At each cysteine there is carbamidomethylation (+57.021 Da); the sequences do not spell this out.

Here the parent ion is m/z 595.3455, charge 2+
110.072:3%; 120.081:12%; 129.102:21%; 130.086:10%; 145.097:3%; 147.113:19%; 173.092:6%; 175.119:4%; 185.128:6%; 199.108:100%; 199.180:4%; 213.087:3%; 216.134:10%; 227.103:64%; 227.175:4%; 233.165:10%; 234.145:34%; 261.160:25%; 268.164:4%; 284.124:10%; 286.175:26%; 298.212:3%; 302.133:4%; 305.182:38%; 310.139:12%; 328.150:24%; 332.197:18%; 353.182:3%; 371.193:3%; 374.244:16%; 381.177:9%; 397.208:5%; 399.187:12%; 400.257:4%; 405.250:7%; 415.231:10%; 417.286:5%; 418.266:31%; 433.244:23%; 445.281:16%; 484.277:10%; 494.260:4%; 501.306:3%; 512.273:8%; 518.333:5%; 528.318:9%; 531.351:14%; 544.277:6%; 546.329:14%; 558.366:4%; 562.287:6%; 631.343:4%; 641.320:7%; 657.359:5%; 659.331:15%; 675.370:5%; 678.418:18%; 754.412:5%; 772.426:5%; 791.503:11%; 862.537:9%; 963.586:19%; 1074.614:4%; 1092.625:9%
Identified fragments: y1 (147.113) | y2 (234.145) | y3 (305.182) | y4 (418.266) | y5 (531.351) | y6 (678.418) | y7 (791.503) | y8 (862.537) | y9 (963.586) | y10 (1092.625) | b2 (227.103) | b3 (328.150) | b4 (399.187) | b5 (512.273) | b7 (772.426) | y1-H2O (129.102) | y1-NH3 (130.086) | y2-H2O (216.134) | y4-H2O (400.257) | y10-H2O (1074.614) | b3-H2O (310.139) | b4-H2O (381.177) | b5-H2O (494.260) | b7-H2O (754.412) | a2 (199.108) | a4 (371.193) | a5 (484.277) | internal TA-CO (145.097) | internal TA (173.092) | internal AL (185.128) | internal II-CO (199.180) | internal II (227.175) | internal LF-CO (233.165) | internal LF (261.160) | internal TAL-H2O (268.164) | internal ETA-H2O (284.124) | internal TAL (286.175) | internal IIA (298.212) | internal ETA (302.133) | internal ALF (332.197) | internal LFI (374.244) | internal TALF (433.244) | internal ALFI (445.281) | immonium F (120.081)
Rank 1: PETALFIIASK, 99%
Mods: none; Elemental formula: C56H92N12O16; Mass error: +0.9 ppm; Explained intensity: 85%; Cleavages seen: 10 of 10; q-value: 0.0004

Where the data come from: Organisms in this study: Spodoptera frugiperda and Trichoplusia ni. Sample details: strain: Sf21; material: cells; extract: tryptic peptides, high pH reversed-phase prefractionated; method: MaxQuant Andromeda peak list, HCD FTMS. Proteins were proteolysed with trypsin. Multiply charged fragments may be listed at their singly charged m/z, since the data were charge-deconvoluted.